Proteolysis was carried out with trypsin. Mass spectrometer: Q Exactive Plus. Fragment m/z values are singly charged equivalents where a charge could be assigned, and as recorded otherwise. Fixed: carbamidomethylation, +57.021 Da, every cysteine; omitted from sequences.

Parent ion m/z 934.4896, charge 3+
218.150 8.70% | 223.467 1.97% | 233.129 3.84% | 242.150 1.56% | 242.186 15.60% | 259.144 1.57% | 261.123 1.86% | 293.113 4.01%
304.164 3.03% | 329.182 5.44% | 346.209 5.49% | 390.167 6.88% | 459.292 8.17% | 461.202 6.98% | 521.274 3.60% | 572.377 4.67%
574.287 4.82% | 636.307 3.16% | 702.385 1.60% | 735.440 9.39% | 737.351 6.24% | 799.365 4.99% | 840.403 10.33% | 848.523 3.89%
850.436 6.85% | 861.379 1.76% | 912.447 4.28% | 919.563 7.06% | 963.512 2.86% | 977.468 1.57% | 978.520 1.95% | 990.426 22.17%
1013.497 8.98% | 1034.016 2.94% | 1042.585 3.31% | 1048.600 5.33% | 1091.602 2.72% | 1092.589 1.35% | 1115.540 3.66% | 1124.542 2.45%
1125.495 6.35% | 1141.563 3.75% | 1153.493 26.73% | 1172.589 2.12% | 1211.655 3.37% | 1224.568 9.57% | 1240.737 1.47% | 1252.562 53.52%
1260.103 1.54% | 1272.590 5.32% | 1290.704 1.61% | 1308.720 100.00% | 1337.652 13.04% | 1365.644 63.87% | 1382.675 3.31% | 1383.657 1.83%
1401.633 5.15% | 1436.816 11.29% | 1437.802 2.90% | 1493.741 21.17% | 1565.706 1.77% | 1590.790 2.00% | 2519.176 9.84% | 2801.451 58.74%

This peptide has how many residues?
The peptide is 24 residues long.

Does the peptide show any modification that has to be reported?
No modification to report.

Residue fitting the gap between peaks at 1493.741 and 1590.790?
Peak-to-peak difference 97.049; matches proline (P), residue mass 97.053.

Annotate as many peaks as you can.
218.150: y(2)
346.209: y(3)
459.292: y(4)
572.377: y(5)
735.440: y(6)
848.523: y(7)
919.563: y(8)
1048.600: y(9)
1308.720: y(11)
1436.816: y(12)
861.379: b(8)
990.426: b(9)
1153.493: b(10)
1252.562: b(11)
1365.644: b(12)
1493.741: b(13)
1590.790: b(14)
977.468: b(17)++
1034.016: b(18)++
1115.540: b(19)++
329.182: y(3)-NH3
1290.704: y(11)-H2O
1125.495: a(10)
1224.568: a(11)
1337.652: a(12)
2801.451: precursor
233.129: internal PY-CO
242.150: internal LQ
242.186: internal LK
261.123: internal PY
293.113: internal EY
390.167: internal PYE
461.202: internal PYEA
574.287: internal PYEAL
737.351: internal PYEALY

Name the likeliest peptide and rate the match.
* GFGEREGQEYVLKPYEALYLLQAK (0.99)

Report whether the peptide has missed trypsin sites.
It contains 1, located after R5.

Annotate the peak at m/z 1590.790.
Assignment for m/z 1590.790: b(14), i.e. the first 14 residues (GFGEREGQEYVLKP), charge 1+.

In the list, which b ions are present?
b8, b9, b10, b11, b12, b13, b14, b17, b18 and b19.